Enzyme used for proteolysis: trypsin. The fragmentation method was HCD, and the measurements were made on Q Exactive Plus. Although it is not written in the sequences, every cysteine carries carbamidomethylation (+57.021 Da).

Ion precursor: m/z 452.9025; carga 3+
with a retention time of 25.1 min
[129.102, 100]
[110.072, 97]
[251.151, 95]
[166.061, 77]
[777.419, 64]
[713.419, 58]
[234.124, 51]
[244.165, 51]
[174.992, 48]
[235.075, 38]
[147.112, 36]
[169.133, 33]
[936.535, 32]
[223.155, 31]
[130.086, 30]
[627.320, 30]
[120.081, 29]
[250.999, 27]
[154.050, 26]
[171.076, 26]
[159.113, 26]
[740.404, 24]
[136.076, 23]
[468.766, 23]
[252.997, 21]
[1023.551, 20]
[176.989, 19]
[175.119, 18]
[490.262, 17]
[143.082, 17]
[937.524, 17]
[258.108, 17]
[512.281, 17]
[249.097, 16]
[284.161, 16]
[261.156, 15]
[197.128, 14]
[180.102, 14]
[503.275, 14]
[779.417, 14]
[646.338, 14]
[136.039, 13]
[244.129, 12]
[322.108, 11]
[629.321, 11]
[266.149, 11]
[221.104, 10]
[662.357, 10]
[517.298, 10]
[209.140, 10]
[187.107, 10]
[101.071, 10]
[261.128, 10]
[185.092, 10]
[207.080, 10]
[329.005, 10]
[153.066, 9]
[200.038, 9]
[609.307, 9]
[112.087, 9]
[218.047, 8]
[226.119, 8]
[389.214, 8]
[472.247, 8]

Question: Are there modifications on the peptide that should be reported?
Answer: Yes, report oxidation on M3.

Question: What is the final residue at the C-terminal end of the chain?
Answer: The residue is lysine (K).

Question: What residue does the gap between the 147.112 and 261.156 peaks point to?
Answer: It works out to 114.044, which fits asparagine (N) (residue mass 114.043).

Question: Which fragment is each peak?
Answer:
m/z 147.112: y1
m/z 261.156: y2
m/z 389.214: y3
m/z 490.262: y4
m/z 627.320: y5
m/z 740.404: y6
m/z 936.535: y8
m/z 468.766: y8^2+
m/z 1023.551: y9
m/z 512.281: y9^2+
m/z 629.321: y11^2+
m/z 187.107: b2
m/z 129.102: y1-18
m/z 130.086: y1-17
m/z 244.129: y2-17
m/z 472.247: y4-18
m/z 609.307: y5-18
m/z 503.275: y9-18^2+
m/z 159.113: a2
m/z 266.149: int(SPV-18)
m/z 284.161: int(SPV)
m/z 322.108: int(SM[Oxidation]S)
m/z 101.071: Imm-Q
m/z 110.072: Imm-H

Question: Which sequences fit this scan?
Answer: VSM[Oxidation]SPVLHTQNK
Chance of being right: 99%

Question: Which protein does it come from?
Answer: Nuclear pore membrane glycoprotein 210 (NUP210, Q8TEM1), residues 1379 to 1390.

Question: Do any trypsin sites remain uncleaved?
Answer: Count: 0.